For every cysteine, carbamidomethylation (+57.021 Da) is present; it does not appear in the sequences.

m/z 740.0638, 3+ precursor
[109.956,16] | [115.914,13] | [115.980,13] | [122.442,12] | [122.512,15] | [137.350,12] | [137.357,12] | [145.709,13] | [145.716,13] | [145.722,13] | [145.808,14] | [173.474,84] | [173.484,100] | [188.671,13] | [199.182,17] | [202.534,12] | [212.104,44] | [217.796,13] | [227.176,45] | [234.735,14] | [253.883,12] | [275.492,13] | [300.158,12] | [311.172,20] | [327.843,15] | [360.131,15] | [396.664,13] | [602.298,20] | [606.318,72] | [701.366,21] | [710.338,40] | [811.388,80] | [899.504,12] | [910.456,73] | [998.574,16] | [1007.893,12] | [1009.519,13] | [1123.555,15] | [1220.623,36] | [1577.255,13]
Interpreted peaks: 710.338 = y6, 811.388 = y7 +T, 910.456 = y8 +V, 1009.519 = y9 +V, 1220.623 = y11 +PN, 227.176 = b2 +LL, 899.504 = b9, 998.574 = b10 +V, 602.298 = y11-NH3++, 199.182 = a2, 311.172 = NVP internal
Putative IDs:
1) LLAPLGYGNVPNVVTSAEFEK (prob. 90%)
Modified residues: none | Theoretical neutral mass: 2217.1681 Da | Precursor error: +0.6 ppm | Protein's organism: Nitratidesulfovibrio vulgaris | Measured neutral mass: 2217.170 Da | Order not shown by the fragments: A3-N9, P11-N12, S16-K21

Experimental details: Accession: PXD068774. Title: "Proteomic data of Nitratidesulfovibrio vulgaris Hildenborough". Species of origin: Nitratidesulfovibrio vulgaris str. Hildenborough. Conditions of this sample: strain: Hildenborough DSM 644; material: whole cell pellet; treatment: no sulfamethoxazole; dose: 0 µM; medium: hydrogen, acetate, sulfate; time: day 31, late stationary phase; extract: tryptic digest of crude extract. The protein sample was treated with trypsin for digestion. The instrument was Orbitrap Fusion, and the fragmentation method was HCD.